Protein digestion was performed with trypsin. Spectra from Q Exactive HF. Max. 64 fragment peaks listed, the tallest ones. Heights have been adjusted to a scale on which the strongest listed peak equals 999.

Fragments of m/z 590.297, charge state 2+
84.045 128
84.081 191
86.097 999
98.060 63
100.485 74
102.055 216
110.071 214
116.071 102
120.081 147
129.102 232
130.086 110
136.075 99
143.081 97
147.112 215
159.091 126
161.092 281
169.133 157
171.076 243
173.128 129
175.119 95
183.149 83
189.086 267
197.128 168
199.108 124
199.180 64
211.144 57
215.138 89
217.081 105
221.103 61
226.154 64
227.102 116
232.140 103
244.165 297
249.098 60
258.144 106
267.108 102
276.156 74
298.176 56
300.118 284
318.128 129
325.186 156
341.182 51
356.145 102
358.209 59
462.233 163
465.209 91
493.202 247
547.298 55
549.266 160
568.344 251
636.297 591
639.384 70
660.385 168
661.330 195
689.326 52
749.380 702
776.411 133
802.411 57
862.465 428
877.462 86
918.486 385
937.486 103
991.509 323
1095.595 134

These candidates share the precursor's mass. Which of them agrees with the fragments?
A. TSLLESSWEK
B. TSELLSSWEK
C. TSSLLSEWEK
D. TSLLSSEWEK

B: TSELLSSWEK. Series b and y, matched ions: 7 for A, 10 for B, 5 for C and 5 for D.

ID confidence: confident, 99%
Marked peaks:
  84.045 imm. E-H2O
  84.081 imm. K-NH3
  86.097 imm. L/I
  102.055 imm. E
  129.102 y1-H2O
  130.086 y1-NH3
  147.112 y1
  159.091 imm. W
  161.092 a2
  171.076 b2-H2O
  189.086 b2
  217.081 internal SE
  258.144 y2-H2O
  276.156 y2
  300.118 b3-H2O
  318.128 b3
  462.233 y3
  549.266 y4
  636.297 y5
  749.380 y6
  862.465 y7
  991.509 y8